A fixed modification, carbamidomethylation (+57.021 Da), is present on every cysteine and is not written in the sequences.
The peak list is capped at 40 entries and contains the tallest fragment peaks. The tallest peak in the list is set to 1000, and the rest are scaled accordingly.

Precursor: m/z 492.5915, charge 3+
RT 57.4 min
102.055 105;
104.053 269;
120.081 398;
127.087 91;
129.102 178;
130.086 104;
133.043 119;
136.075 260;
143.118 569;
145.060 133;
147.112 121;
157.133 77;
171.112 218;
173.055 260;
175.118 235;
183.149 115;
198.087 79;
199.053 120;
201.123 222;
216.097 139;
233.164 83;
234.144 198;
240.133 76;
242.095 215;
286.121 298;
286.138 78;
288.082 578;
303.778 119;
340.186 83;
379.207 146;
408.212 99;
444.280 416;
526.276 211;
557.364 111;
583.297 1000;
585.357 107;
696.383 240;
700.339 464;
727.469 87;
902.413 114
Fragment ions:
ion	m/z
y1	147.112
y2	234.144
y4	444.280
y5	557.364
y7	727.469
b2	171.112
y1-H2O	129.102
y1-NH3	130.086
b3-H2O	240.133
a2	143.118
E immonium	102.055
M immonium	104.053
C(cam) immonium	133.043
Top candidate: AVSAMECGLLPISK (90%)
Calculated monoisotopic mass: 1474.7524 Da
Mass error: +0.2 ppm
Bonds covered: 6 of 13
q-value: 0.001
Measured neutral mass: 1474.753 Da

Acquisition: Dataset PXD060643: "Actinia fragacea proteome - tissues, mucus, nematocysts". Organism of origin: Actinia fragacea. Sample details: material: nematocysts; extract: SDT buffer protein extract, trypsin digest. Digestion of the proteins employed trypsin. Recorded on Q Exactive HF.